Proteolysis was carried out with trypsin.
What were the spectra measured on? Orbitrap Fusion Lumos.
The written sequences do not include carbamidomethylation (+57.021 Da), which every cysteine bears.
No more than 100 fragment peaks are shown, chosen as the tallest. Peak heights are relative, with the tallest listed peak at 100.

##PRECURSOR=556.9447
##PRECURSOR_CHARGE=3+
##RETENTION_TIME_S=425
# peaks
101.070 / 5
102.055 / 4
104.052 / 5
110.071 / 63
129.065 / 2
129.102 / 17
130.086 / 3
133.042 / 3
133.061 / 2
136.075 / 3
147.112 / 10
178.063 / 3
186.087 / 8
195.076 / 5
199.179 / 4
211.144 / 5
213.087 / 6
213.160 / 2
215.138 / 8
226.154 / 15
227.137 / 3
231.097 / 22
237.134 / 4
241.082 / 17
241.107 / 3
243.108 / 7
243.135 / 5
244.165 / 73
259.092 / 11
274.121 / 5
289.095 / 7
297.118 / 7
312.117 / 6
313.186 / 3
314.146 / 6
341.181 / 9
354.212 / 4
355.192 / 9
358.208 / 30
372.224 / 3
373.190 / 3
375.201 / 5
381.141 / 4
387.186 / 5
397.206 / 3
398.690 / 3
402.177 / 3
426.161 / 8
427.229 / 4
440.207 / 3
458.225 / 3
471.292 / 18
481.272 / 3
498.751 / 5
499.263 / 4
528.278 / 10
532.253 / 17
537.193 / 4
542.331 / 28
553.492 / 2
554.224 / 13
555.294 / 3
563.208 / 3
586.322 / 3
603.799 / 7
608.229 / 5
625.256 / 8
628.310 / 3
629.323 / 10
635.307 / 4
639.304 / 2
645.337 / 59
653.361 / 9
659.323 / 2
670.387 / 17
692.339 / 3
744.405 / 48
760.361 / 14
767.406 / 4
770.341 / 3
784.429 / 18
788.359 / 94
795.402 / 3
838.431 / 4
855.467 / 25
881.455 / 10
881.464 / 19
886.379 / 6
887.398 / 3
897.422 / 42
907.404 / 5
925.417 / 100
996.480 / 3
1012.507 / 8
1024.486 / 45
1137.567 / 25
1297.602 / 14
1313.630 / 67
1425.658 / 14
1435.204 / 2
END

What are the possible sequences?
{"ERLEEMHVLCQPK": "99%"}

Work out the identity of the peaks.
147.112 (y1); 244.165 (y2); 372.224 (y3); 532.253 (y4); 645.337 (y5); 744.405 (y6); 881.464 (y7); 1012.507 (y8); 692.339 (y11(2+)); 528.278 (b4); 788.359 (b6); 925.417 (b7); 1024.486 (b8); 1137.567 (b9); 1297.602 (b10); 1425.658 (b11); 129.102 (y1-H2O); 130.086 (y1-NH3); 226.154 (y2-H2O); 227.137 (y2-NH3); 354.212 (y3-H2O); 628.310 (y5-NH3); 639.304 (b5-H2O); 770.341 (b6-H2O); 907.404 (b7-H2O); 102.055 (a1); 760.361 (a6); 897.422 (a7); 213.160 (int. VL); 215.138 (int. LE-CO); 231.097 (int. EE-CO); 237.134 (int. HV); 241.082 (int. EE-H2O); 243.135 (int. LE); 259.092 (int. EE); 274.121 (int. LC); 289.095 (int. CQ); 373.190 (int. VLC); 402.177 (int. LCQ); 101.070 (immonium Q); 104.052 (immonium M); 110.071 (immonium H); 133.042 (immonium C(cam))

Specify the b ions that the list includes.
b4, b6, b7, b8, b9, b10 and b11.

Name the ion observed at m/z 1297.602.
m/z 1297.602 is identified as b10, representing the first 10 residues (ERLEEMHVLC), charge 1+.

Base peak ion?
m/z 925.417 represents b7, namely the first 7 residues (ERLEEMH), charge 1+.